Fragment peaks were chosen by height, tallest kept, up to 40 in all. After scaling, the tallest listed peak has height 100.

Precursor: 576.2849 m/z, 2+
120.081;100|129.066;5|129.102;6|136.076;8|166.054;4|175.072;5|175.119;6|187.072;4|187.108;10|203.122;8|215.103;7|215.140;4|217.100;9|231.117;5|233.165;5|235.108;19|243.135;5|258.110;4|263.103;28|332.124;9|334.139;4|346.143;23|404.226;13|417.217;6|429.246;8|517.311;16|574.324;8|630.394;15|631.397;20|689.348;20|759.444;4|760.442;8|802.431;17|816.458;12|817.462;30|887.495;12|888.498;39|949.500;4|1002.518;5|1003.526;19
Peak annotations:
| m/z | ion |
|---|---|
| 120.081 | imm. F |
| 129.102 | y1-H2O |
| 175.072 | a2 |
| 332.124 | b3-H2O |
| 574.324 | y5 |
| 689.348 | y6 |
| 802.431 | y7 |
| 949.500 | y8 |
Top candidate: DSFLDGELQK
P(correct): 90%
Mods: none | Formula: C50H78N12O19 | Theoretical neutral mass: 1150.5506 Da | Share of listed intensity explained: 32% | From protein: Endoplasmic reticulum resident protein 27 isoform X1 (erp27, A0AC58JSX4) | Taxon: Danio rerio | Peptide ends: one end was not made by the enzyme

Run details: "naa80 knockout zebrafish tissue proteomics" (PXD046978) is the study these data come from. The material is from Danio rerio. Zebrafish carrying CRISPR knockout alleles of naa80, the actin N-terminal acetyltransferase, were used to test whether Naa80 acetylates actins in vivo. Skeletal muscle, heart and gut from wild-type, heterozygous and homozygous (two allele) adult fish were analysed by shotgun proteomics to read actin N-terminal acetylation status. The sample: material: gut; genotype: wild type. For digestion, trypsin was used. MS/MS on Orbitrap Exploris 480, fragmentation by HCD.